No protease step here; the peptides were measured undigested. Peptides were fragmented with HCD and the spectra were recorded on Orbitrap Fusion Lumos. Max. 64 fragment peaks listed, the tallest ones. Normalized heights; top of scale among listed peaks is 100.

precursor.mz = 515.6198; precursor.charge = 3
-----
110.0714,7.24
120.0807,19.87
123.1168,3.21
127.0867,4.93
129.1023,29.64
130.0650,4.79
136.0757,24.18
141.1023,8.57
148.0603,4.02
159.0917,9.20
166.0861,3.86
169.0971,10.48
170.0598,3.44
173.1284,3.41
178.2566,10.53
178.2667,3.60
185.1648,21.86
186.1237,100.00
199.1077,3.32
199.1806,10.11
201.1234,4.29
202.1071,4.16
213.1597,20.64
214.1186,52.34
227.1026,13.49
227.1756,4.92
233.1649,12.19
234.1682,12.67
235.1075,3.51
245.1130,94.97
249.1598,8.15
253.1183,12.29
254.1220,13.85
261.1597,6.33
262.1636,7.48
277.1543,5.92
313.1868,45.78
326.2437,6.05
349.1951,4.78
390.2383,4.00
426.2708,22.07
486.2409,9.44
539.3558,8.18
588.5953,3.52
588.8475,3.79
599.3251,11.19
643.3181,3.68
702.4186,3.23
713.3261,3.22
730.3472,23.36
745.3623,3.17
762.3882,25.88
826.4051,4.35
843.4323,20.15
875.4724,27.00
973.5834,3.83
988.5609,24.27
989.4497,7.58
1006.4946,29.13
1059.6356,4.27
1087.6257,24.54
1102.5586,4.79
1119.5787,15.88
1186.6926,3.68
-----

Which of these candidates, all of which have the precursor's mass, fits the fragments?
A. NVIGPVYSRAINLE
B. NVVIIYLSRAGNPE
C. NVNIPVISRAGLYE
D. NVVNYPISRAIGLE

B - NVVIIYLSRAGNPE.

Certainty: 0.99
Ion assignments:
| m/z | ion |
|---|---|
| 148.06 | y1 |
| 245.11 | y2 |
| 643.32 | y6 |
| 730.35 | y7 |
| 843.43 | y8 |
| 1006.49 | y9 |
| 1119.58 | y10 |
| 214.12 | b2 |
| 313.19 | b3 |
| 426.27 | b4 |
| 539.36 | b5 |
| 702.42 | b6 |
| 1186.69 | b11 |
| 227.10 | y2-H2O |
| 713.33 | y7-NH3 |
| 826.41 | y8-NH3 |
| 1102.56 | y10-NH3 |
| 186.12 | a2 |
| 173.13 | internal LS-CO |
| 185.16 | internal VI-CO |
| 199.18 | internal II-CO |
| 201.12 | internal LS |
| 213.16 | internal VI |
| 227.18 | internal II |
| 249.16 | internal IY-CO |
| 277.15 | internal IY |
| 326.24 | internal VII |
| 390.24 | internal IIY |
| 136.08 | imm Y |